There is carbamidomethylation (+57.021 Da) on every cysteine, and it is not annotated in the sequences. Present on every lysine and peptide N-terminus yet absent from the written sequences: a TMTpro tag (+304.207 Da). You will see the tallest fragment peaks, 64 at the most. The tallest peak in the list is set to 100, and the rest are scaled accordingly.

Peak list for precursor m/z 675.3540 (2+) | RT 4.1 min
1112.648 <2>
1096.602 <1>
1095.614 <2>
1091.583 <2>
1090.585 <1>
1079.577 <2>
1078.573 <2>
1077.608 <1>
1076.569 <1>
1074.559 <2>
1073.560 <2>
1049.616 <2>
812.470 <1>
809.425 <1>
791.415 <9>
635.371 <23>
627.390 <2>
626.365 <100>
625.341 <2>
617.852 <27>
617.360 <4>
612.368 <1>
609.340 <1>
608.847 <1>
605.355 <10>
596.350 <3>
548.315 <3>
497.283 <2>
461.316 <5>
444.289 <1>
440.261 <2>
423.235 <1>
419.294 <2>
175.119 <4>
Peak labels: parent-98^2 = 626.365, y8-98 = 791.415, b1 = 461.316, y1 = 175.119, y4 = 440.261, y6 = 625.341, b3-98 = 627.390, y5 = 497.283, b8-98 = 1077.608, y4-17 = 423.235, b5-98 = 812.470
Best hit: RPS(+79.97)QGPPAR
Estimated probability: 0.99
Chemical formula: C48[13C]7H94N17[15N]2O18P
Monoisotopic mass: 1348.6937 Da
Precursor mass error: -0.2 ppm
Explained intensity: 57%
Bonds covered: 5 of 8
Protein match: 182 kDa tankyrase-1-binding protein (TNKS1BP1, Q9C0C2)
Residues: 1543-1551
Observed mass: 1348.693 Da
Order not fixed by the main ion series: P2-S3, P6-A8

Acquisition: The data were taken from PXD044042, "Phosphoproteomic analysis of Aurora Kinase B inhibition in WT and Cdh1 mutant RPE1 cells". Sample origin: Homo sapiens. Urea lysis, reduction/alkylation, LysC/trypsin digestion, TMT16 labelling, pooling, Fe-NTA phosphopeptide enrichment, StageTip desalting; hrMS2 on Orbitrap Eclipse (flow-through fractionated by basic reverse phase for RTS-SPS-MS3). Sample conditions: strain: RPE1; material: cells; tmt mix: wild type and Cdh1 mutant, barasertib and untreated. Digestion enzyme: trypsin. Spectra from Orbitrap Eclipse, fragmentation method HCD.